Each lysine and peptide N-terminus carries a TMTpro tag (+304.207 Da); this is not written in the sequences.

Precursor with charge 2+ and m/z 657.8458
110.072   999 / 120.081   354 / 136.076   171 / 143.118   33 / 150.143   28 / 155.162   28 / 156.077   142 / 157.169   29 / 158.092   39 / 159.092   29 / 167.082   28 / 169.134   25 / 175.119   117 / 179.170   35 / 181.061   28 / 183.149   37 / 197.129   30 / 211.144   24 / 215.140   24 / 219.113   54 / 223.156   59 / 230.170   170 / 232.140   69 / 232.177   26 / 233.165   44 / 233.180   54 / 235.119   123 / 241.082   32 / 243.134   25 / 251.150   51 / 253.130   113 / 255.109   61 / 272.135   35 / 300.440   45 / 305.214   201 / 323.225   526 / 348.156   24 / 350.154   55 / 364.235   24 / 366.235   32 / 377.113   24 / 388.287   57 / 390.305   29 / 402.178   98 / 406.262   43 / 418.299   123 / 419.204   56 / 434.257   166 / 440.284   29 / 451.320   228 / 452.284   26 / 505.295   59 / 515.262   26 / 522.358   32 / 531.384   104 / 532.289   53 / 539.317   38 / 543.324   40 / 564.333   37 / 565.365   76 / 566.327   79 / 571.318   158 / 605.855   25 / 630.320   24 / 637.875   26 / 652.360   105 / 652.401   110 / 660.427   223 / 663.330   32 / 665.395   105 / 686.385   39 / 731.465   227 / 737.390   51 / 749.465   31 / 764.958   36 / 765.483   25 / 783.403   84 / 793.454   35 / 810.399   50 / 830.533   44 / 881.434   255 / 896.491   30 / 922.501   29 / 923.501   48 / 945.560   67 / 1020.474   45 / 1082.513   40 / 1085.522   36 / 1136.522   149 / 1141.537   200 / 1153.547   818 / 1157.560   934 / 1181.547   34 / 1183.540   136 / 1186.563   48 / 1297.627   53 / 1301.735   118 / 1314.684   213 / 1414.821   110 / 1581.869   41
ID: EAFMLFD[Dehydrated]R
Match confidence: 0.90
Chemical formula: C55[13C]7H92N12[15N]2O15S
Calculated monoisotopic mass: 1313.6763 Da
Precursor mass error: +0.6 ppm
Backbone bonds with an ion: 7 of 7
Protein: Myosin light chain 3 (MYL3, P08590)
Residues: 56-63
Measured neutral mass: 1313.677 Da
Residues whose order the peaks leave open: none
Fragment matches: 120.081: F immonium | 881.434: y7 | 1314.684: precursor | 305.214: intact tag | 434.257: b1 | 175.119: y1 | 652.360: b3 | 402.178: y3-NH3 | 783.403: b4 | 255.109: y2-NH3 | 505.295: b2 | 419.204: y3 | 532.289: y4 | 810.399: y6 | 406.262: a1 | 158.092: y1-NH3 | 272.135: y2 | 663.330: y5 | 896.491: b5 | 515.262: y4-NH3

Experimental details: Source species: Homo sapiens. Heart tissue reduced/alkylated (TCEP, chloroacetamide), SP3 Lys-C/trypsin digestion, TiO2 then Fe-NTA phosphopeptide enrichment, TMTpro labelling, high-pH reversed-phase fractionation into 12 fractions, nanoLC C18 on Q Exactive HF-X, DDA top15 HCD. Enzymatic digestion was performed using trypsin. Spectrometer: Q Exactive HF-X. The peak lists were processed by MaxQuant, which moves fragments of known charge to their 1+ m/z.